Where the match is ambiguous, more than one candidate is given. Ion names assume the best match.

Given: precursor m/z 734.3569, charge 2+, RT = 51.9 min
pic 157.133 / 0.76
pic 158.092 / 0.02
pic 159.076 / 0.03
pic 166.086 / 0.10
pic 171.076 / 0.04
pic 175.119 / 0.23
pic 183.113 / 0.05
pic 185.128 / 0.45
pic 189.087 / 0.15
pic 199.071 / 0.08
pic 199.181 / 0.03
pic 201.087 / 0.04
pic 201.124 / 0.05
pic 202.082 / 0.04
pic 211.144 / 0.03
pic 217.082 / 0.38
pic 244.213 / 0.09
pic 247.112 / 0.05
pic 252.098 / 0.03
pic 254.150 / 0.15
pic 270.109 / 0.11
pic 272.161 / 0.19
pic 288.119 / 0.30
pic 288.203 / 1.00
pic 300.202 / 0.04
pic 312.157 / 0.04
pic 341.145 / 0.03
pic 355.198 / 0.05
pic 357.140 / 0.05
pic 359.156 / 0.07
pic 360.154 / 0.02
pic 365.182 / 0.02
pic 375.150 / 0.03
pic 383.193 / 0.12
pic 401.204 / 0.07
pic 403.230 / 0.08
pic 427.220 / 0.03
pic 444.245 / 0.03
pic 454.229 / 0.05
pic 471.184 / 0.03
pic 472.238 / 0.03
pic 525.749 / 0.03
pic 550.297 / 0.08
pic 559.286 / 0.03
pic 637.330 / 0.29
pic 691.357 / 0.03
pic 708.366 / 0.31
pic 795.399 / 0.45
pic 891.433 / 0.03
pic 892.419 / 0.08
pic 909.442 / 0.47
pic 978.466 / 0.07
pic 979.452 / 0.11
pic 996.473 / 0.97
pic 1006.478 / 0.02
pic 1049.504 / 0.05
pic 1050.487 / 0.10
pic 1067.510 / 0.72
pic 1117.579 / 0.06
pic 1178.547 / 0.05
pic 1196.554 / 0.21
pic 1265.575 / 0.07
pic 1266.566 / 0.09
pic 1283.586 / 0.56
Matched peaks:
175.119  y1
288.203  y2
403.230  y3
550.297  y4
637.330  y5
708.366  y6
795.399  y7
909.442  y8
996.473  y9
1067.510  y10
1196.554  y11
1283.586  y12
185.128  b2
272.161  b3
401.204  b4
472.238  b5
158.092  y1-NH3
891.433  y8-H2O
892.419  y8-NH3
978.466  y9-H2O
979.452  y9-NH3
1049.504  y10-H2O
1050.487  y10-NH3
525.749  y10-NH3^2+
1178.547  y11-H2O
1265.575  y12-H2O
1266.566  y12-NH3
254.150  b3-H2O
383.193  b4-H2O
454.229  b5-H2O
157.133  a2
444.245  a5
159.076  int AS
183.113  int LS-H2O
189.087  int SE-CO
199.071  int SE-H2O
201.087  int EA
201.124  int LS
202.082  int SN
217.082  int SE
270.109  int SEA-H2O
288.119  int SEA
360.154  int ASNS
375.150  int SEAS
Sequence: ALSEASNSASFDIR - 99%
PTMs: none
Molecular formula: C61H98N18O24
Calculated monoisotopic mass: 1466.7001 Da
Intensity explained: 91%
Bond coverage: 12 of 13
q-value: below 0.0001
Precursor neutral mass: 1466.699 Da
Stretches of unproven order: A1-L2

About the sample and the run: This sample is of Entamoeba histolytica HM-1:IMSS origin. Sample conditions: strain: HM-1:IMSS; material: trophozoites; genotype: HA-EhRacM overexpression; treatment: DSP crosslinking; medium: BIS medium; extract: anti-HA co-immunoprecipitation eluate. Proteins were proteolysed with trypsin. Spectra were acquired on Orbitrap Fusion Lumos.